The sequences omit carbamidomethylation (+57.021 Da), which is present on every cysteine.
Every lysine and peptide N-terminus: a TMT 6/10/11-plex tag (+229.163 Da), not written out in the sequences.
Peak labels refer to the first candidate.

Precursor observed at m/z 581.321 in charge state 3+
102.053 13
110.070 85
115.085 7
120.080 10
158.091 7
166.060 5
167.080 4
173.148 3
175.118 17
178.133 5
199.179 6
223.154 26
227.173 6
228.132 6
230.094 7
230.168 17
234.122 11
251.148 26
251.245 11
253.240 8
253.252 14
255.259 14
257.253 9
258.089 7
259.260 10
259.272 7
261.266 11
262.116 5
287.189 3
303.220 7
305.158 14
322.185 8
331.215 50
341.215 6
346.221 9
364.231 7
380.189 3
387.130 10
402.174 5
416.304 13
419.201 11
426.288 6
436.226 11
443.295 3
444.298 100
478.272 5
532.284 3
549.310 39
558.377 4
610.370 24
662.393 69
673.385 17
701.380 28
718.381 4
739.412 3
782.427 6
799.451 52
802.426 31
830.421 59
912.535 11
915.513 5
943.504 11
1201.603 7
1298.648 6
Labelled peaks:
mz,ion
175.118,y1
322.185,y2
436.226,y3
549.310,y4
662.393,y5
799.451,y6
912.535,y7
1201.603,y9
1298.648,y10
331.215,b1
444.298,b2
701.380,b4
830.421,b5
943.504,b6
158.091,y1-NH3
305.158,y2-NH3
419.201,y3-NH3
532.284,y4-NH3
782.427,y6-NH3
426.288,b2-H2O
303.220,a1
416.304,a2
673.385,a4
802.426,a5
915.513,a6
199.179,int. LL-CO
223.154,int. IH-CO
227.173,int. LL
228.132,int. LN
230.094,int. PC-CO
234.122,int. NF-CO
251.148,int. IH
258.089,int. PC
262.116,int. NF
341.215,int. LLN
364.231,int. IHL
380.189,int. EIH
387.130,int. PCE
478.272,int. HLLN
102.053,imm. E
110.070,imm. H
120.080,imm. F
230.168,tag ion
Peptide candidates:
  TLPCEIHLLNFR | 99%
Mods: only the fixed ones; Molecular formula: C76[13C]4H129N20[15N]O20S; Share of listed intensity explained: 84%; Backbone bonds with an ion: 11 of 11; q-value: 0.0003; Stretches of unproven order: none

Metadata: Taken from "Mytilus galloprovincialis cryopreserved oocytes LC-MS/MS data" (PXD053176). organism=Mytilus galloprovincialis. Sample conditions: material: oocytes; multiplexed conditions: seawater control, DMSO 1.5 M, ethylene glycol 1.5 M, each cryoprotectant with flash freezing or monitored slow freezing; fraction: 7. Proteolysis: trypsin. These spectra were measured on LTQ Orbitrap Elite.